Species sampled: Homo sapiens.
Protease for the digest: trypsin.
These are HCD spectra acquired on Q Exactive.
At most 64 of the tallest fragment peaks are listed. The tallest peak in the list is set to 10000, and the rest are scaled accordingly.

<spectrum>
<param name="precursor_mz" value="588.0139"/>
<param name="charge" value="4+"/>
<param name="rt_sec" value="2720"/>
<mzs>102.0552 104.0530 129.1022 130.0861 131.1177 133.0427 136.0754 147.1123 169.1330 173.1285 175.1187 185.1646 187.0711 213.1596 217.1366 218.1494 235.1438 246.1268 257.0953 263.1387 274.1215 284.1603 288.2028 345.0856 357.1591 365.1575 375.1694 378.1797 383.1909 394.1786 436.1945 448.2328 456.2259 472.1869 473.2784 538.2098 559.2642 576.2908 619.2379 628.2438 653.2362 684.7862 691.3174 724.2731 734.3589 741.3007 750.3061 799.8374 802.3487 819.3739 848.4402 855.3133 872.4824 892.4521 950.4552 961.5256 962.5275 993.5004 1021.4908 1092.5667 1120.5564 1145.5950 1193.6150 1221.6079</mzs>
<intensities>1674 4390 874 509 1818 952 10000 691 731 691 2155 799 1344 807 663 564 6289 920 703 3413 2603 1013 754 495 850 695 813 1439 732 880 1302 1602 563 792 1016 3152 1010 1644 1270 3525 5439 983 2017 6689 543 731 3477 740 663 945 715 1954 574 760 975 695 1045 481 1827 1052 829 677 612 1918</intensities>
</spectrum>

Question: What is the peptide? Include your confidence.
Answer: LC(+57.02)TVATLRETYGEMADC(+57.02)C(+57.02)AK (99%)

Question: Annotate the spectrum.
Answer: imm E (102.0552), imm M (104.0530), y1-H2O+ (129.1022), y1-NH3+ (130.0861), imm C(cam) (133.0427), imm Y (136.0754), y1+ (147.1123), internal GE (187.0711), y2+ (218.1494), a2+ (246.1268), b2+ (274.1215), b3-H2O+ (357.1591), b3+ (375.1694), y3+ (378.1797), b4-H2O+ (456.2259), y4+ (538.2098), y5+ (653.2362), y6+ (724.2731), y7+ (855.3133), b10+ (1145.5950)

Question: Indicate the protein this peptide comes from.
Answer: Albumin (ALB, P02768), residues 98 to 117.

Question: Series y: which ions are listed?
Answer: y1, y2, y3, y4, y5, y6 and y7.

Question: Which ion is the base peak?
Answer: The ion imm Y gives the peak at m/z 136.0754; it corresponds to the immonium ion of tyrosine.

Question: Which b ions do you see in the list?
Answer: b2, b3 and b10.